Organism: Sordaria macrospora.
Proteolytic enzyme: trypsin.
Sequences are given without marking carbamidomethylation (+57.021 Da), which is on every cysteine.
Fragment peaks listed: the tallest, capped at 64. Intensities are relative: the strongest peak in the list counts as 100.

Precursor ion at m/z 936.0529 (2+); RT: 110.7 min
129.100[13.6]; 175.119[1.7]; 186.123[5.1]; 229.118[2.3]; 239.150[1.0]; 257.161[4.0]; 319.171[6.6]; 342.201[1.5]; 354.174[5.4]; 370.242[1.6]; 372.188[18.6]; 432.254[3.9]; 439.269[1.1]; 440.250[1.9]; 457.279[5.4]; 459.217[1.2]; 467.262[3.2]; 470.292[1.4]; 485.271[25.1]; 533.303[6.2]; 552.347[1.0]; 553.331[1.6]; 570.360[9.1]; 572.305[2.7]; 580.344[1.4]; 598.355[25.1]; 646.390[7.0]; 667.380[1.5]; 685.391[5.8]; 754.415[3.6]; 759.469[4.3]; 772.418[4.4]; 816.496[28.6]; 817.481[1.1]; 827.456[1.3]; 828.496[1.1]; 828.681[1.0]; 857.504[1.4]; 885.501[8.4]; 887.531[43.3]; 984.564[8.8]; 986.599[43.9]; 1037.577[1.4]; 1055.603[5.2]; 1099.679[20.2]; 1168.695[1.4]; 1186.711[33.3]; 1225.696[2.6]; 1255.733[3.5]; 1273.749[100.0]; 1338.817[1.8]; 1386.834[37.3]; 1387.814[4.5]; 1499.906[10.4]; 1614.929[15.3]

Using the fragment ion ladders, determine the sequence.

The precursor's neutral mass is 1870.091 Da, given m/z 936.0529 and charge 2+.

The y ions, taken from the C-terminus, build up from water plus a proton (19.018):
y1 175.119: +156.101 = R
y3 319.171: +144.052 = a gap, perhaps G + S
y4 432.254: +113.083 = L/I
y5 533.303: +101.049 = T
y6 646.390: +113.087 = L/I
y7 759.469: +113.079 = L/I
y8 816.496: +57.027 = G
y9 887.531: +71.035 = A
y10 986.599: +99.068 = V
y11 1099.679: +113.080 = L/I
y12 1186.711: +87.032 = S
y13 1273.749: +87.038 = S
y14 1386.834: +113.085 = L/I
y15 1499.906: +113.072 = L/I
y16 1614.929: +115.023 = D
The last y ion falls 256.17 short of MH+, which corresponds to a gap, perhaps K + Q

b series | from N-terminus | start H+ (1.007):
b 257.161: +256.154 = a gap, perhaps K + Q
b 372.188: +115.027 = D
b 485.271: +113.083 = L/I
b 598.355: +113.084 = L/I
b 685.391: +87.036 = S
b 772.418: +87.027 = S
b 885.501: +113.083 = L/I
b 984.564: +99.063 = V
b 1055.603: +71.039 = A
b 1225.696: +170.093 = a gap, perhaps A + V, or G + L/I

That gives {256.154}DLLSSLVAGLLTL{144.052}R; these steps do not settle the rest. Leu and Ile weigh the same, so both are written L.

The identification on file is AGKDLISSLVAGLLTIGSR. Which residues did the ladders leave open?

AGK accounts for the 256.154 gap (calc. 256.154).
GS accounts for the 144.052 gap (calc. 144.053).
Calculated mass 1870.089 Da; observed 1870.091 Da.

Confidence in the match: 99%
Ion assignments: 175.12 is y1, 319.17 is y3, 432.25 is y4, 533.30 is y5, 646.39 is y6, 759.47 is y7, 816.50 is y8, 887.53 is y9, 986.60 is y10, 1099.68 is y11, 1186.71 is y12, 1273.75 is y13, 1386.83 is y14, 1499.91 is y15, 1614.93 is y16, 257.16 is b3, 372.19 is b4, 485.27 is b5, 598.36 is b6, 685.39 is b7, 772.42 is b8, 885.50 is b9, 984.56 is b10, 1055.60 is b11, 1225.70 is b13, 1338.82 is b14, 1168.70 is y12-H2O, 1255.73 is y13-H2O, 239.15 is b3-H2O, 354.17 is b4-H2O, 467.26 is b5-H2O, 580.34 is b6-H2O, 667.38 is b7-H2O, 754.42 is b8-H2O, 457.28 is a5, 570.36 is a6, 857.50 is a9, 186.12 is int GK, 229.12 is int DL, 342.20 is int DLI